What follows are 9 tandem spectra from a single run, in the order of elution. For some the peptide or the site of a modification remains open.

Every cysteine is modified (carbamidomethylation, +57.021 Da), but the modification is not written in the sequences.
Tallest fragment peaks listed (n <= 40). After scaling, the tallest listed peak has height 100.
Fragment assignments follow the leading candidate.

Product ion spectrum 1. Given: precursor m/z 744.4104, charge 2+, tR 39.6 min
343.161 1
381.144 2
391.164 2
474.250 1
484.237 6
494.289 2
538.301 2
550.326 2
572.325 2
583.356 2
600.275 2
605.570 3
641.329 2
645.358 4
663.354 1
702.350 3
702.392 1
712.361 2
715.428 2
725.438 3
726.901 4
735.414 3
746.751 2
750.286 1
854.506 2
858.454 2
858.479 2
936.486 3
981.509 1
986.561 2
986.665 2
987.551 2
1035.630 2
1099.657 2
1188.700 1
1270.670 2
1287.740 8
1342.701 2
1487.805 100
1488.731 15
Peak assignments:
1287.740,y12
484.237,b5-H2O
735.414,parent-H2O(2+)
725.438,b7-H2O
1099.657,y10
1270.670,b12
986.561,y9
550.326,y10(2+)
858.479,y8
Potential peptides:
- AETSLKLNNLADAK - 0.85
- AETSLKLNNIADAK - 0.05
The sequence fits with Ile and with Leu.
PTMs: none
Calculated monoisotopic mass: 1486.7991 Da
Residues the ladder does not order: A1-E2, T3-S4, L7-D12, A13-K14

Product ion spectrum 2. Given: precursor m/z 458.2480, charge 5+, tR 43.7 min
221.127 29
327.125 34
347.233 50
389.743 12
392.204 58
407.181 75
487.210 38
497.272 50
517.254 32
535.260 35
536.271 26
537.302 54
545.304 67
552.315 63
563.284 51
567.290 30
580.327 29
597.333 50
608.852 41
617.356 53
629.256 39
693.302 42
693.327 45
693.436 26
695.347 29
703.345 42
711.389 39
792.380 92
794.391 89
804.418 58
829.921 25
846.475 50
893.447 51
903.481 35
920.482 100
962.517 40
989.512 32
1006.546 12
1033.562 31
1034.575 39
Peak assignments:
920.482,y8
792.380,y7
617.356,y11(2+)
1033.562,y9
221.127,a2
695.347,y6
1006.546,b19(2+)
Potential peptides:
- TFIGTHPGKDVTIKPGTFNEK - 0.90
PTMs: none
Calculated monoisotopic mass: 2286.2008 Da
Residues the ladder does not order: T1-D10, V11-T12, G16-N19, E20-K21

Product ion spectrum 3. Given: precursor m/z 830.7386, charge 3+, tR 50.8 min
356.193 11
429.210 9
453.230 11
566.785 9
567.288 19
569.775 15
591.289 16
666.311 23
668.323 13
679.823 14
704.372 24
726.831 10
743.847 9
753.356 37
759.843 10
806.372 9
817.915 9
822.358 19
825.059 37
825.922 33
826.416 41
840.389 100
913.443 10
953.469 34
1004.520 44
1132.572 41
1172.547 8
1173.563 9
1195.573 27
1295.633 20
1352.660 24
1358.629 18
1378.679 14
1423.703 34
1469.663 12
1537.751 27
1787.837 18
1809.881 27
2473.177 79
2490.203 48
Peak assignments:
840.389,y8
2490.203,parent
1004.520,b10
826.416,b16(2+) M+1
1132.572,b11
825.059,parent-NH3(3+)
753.356,y7
1423.703,b14
953.469,y9
825.922,b16(2+)
1537.751,b15
1195.573,y12
704.372,b6
1352.660,b13
666.311,y6
1295.633,b12
822.358,y8-H2O
1358.629,y13
591.289,b5
569.775,y11(2+)
679.823,y13(2+)
668.323,b13-NH3(2+)
1469.663,y14-NH3
356.193,GANL internal
453.230,b9(2+)
566.785,b11(2+)
743.847,y14(2+)
1172.547,b23(2+)
Potential peptides:
- KNANYISGGVQYGANLSSGSNNFK - 0.99
PTMs: none
Calculated monoisotopic mass: 2489.1935 Da
Residues the ladder does not order: K1-Y5, S7-G9, G19-F23

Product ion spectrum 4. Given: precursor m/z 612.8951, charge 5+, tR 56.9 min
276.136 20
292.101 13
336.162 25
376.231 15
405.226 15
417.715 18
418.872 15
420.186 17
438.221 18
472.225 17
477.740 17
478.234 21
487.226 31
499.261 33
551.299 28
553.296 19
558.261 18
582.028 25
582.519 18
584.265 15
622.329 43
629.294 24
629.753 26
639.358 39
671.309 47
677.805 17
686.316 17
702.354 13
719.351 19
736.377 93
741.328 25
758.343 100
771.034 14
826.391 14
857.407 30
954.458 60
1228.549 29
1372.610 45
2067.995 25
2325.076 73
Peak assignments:
758.343,y7
736.377,b7
2325.076,y20
954.458,y9
671.309,y6
622.329,b6
499.261,y4
857.407,y8
551.299,b5
2067.995,y18
336.162,y6(2+)
741.328,y7-NH3
629.294,b11(2+)
276.136,GAF internal
719.351,b7-NH3
472.225,PTCI internal
477.740,y9(2+)
Potential peptides:
- KGAFFANPCYTQIHPTCIPVSGDHQSK - 0.90
PTMs: only the fixed ones
Calculated monoisotopic mass: 3059.4382 Da
Residues the ladder does not order: K1-F5, P8-C9, Y10-T11, Q12-I18, G22-D23, H24-K27

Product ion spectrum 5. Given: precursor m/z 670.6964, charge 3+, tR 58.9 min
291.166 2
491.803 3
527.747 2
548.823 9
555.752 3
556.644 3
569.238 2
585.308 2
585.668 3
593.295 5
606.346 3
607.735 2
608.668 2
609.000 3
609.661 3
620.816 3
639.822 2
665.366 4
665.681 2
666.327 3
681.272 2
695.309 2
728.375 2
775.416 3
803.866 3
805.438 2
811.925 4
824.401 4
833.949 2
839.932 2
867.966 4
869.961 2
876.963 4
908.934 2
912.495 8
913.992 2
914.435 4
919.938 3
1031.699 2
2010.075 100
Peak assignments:
2010.075,parent
548.823,y9(2+)
912.495,y16(2+)
811.925,b15(2+)
876.963,y15(2+)
914.435,b9
867.966,y15-H2O(2+)
491.803,y8(2+)
606.346,y10(2+)
Potential peptides:
- SVASGHFIDNRPLDLIQK - 0.90
PTMs: none
Calculated monoisotopic mass: 2009.0694 Da
Residues the ladder does not order: S1-V2, S4-I8, R11-L15, I16-K18

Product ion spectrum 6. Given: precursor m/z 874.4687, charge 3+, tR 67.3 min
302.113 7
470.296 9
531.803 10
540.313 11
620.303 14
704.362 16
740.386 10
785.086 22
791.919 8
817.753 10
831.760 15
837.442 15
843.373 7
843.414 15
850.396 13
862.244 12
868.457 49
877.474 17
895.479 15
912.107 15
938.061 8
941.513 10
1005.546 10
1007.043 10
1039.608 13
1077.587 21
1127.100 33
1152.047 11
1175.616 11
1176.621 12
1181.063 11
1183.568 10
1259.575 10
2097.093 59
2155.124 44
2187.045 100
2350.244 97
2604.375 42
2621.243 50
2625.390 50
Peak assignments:
2350.244,y22
2097.093,y19
868.457,parent-H2O(3+)
1127.100,y21(2+)
704.362,y6-H2O
1175.616,y22(2+)
740.386,b8
941.513,y17(2+)
1005.546,y18(2+)
791.919,y14(2+)
Potential peptides:
- IGTPVGSQTVVDANGYVKIYPVSTR - 0.90
PTMs: none
Calculated monoisotopic mass: 2620.3861 Da
Residues the ladder does not order: I1-T3, V5-G6, T9-V11, D12-R25

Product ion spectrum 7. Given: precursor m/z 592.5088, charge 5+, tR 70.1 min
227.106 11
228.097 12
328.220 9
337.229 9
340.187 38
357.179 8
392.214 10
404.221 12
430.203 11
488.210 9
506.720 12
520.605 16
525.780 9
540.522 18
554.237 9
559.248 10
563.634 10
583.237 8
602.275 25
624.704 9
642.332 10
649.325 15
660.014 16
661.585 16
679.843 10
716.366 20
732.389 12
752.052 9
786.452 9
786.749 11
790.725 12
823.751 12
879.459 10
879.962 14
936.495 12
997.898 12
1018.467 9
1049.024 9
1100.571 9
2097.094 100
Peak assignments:
2097.094,y19
340.187,PEI internal
879.962,y16(2+) M+1
786.749,y21(3+)
430.203,y8(2+)
879.459,y16(2+)
392.214,y4
1100.571,y10
Potential peptides:
- LISSAENFPEIAKPVFDKIHESNASSK - 0.60

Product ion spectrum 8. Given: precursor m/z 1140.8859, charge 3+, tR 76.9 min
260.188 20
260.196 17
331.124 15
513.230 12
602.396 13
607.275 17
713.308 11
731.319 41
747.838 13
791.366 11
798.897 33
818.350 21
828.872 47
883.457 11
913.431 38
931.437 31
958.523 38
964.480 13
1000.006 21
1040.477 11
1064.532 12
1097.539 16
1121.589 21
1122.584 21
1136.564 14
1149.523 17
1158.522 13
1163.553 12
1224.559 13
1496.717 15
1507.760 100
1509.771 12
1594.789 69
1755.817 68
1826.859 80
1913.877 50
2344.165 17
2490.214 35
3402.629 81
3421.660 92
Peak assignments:
1507.760,y14
1826.859,b17
1594.789,y15
1755.817,b16
1913.877,b18
731.319,b7
913.431,b9-H2O
958.523,y9
2490.214,y23
931.437,b9
1122.584,y10 M+1
818.350,b8
1000.006,y19(2+)
1121.589,y10
607.275,PSTTYG internal
260.196,y2
331.124,b3
964.480,y18(2+)
1163.553,y22-NH3(2+)
513.230,b5-H2O
1064.532,y20(2+)
713.308,b7-H2O
Potential peptides:
- TNDVTAESLFNTEAYVASPSTTYGGNEELVLK - 0.90
PTMs: none
Calculated monoisotopic mass: 3419.6256 Da
Residues the ladder does not order: T1-D3, V4-E7, F10-T12, Y15-V16, P19-T22, G24-V30, L31-K32

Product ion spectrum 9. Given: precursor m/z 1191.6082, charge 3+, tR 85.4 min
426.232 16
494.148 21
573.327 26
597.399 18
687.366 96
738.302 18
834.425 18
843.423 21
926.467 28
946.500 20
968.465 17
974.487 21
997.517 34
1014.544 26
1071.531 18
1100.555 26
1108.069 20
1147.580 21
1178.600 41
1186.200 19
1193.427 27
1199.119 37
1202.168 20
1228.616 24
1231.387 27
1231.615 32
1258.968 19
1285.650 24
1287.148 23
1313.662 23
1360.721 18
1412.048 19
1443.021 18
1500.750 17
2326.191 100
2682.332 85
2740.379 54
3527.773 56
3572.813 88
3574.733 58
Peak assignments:
2326.191,b23
687.366,y6
3572.813,parent
2682.332,b27
1199.119,b24(2+)
997.517,b20-NH3(2+)
573.327,y5
1313.662,b13
834.425,y7
1360.721,y13
1071.531,b21(2+)
1500.750,b30(2+)
426.232,PNTL internal
Potential peptides:
- RADGNPNTLAFVGSPELVTAMAIAGDLGFNPLTDK - 0.90
PTMs: none
Calculated monoisotopic mass: 3571.7981 Da
Residues the ladder does not order: R1-G13, S14-M21, G25-L27, P31-K35

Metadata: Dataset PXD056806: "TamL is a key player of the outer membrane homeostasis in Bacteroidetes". The origin of the sample is Flavobacterium johnsoniae. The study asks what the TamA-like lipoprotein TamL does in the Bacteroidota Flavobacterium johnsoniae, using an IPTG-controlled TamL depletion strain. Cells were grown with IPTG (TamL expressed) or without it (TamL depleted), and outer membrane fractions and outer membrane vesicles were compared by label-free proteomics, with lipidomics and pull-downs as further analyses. Sample details: medium: CYE medium. enzyme=trypsin. Analysis was carried out on timsTOF Pro.